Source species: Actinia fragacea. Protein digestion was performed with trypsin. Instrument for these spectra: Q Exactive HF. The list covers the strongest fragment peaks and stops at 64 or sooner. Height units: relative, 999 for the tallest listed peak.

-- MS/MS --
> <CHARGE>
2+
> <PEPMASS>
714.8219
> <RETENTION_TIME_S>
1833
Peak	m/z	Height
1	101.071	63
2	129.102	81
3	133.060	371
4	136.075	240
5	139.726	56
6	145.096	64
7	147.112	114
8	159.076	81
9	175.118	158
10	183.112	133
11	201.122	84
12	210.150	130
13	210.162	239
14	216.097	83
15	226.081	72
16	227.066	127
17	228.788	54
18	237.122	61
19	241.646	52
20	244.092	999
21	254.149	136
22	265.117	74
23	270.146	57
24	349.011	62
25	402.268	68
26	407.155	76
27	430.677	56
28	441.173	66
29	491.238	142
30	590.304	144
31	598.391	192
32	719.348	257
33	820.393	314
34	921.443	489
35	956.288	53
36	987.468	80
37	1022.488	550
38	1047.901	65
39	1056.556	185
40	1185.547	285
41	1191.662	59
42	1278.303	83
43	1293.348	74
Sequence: DQYTTTEVNMAR
Confidence: 99%
Modifications: none; Chemical formula: C58H93N17O23S; Calculated mass: 1427.6351 Da; Precursor error: -4.1 ppm; Matched intensity: 61%; Bond coverage: 8 of 11; Protein match: Prefoldin subunit 3 (LOC116286305, A0A6P8H7D5); Position in protein: 174-185; Order not shown by the fragments: D1-Q2, N9-A11
Matched peaks: y1 +R (175.118); y4 +NMA (491.238); y5 +V (590.304); y6 +E (719.348); y7 +T (820.393); y8 +T (921.443); y9 +T (1022.488); y10 +Y (1185.547); b2 +DQ (244.092); b3 +Y (407.155); b2-18 (226.081); b2-17 (227.066); a2 (216.097); internal YT-28 (237.122); internal YT (265.117); imm Q (101.071); imm Y (136.075)